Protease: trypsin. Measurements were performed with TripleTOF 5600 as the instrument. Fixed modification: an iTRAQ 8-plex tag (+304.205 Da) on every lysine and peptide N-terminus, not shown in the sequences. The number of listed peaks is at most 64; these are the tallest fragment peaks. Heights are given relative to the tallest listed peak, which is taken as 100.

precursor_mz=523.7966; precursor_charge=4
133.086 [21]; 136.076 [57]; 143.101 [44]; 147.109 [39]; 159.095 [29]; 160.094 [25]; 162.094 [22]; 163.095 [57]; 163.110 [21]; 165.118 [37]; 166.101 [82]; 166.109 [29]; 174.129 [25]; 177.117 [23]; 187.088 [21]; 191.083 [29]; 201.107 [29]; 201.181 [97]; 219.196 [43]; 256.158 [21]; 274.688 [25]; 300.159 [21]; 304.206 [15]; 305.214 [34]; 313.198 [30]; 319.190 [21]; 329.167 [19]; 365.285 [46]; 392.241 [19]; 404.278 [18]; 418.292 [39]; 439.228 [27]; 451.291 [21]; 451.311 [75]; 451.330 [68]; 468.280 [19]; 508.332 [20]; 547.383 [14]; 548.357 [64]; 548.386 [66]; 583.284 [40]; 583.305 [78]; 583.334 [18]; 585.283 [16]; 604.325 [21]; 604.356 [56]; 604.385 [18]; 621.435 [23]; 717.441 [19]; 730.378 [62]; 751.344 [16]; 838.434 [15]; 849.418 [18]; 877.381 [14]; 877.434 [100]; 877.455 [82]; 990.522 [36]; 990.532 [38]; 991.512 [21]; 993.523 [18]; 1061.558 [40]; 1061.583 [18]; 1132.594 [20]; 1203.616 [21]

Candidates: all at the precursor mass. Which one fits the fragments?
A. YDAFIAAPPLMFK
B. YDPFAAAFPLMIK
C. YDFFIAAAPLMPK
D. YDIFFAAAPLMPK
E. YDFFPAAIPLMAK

Selected: C, YDFFIAAAPLMPK. Matched b and y ions per candidate: 3 for A, 3 for B, 10 for C, 8 for D and 5 for E.

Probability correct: 99%
Fragment ions:
451.311,y1
274.688,y2(2+)
468.280,b1
583.305,b2
730.378,b3
877.434,b4
990.522,b5
1061.558,b6
1132.594,b7
1203.616,b8
136.076,imm Y
305.214,intact tag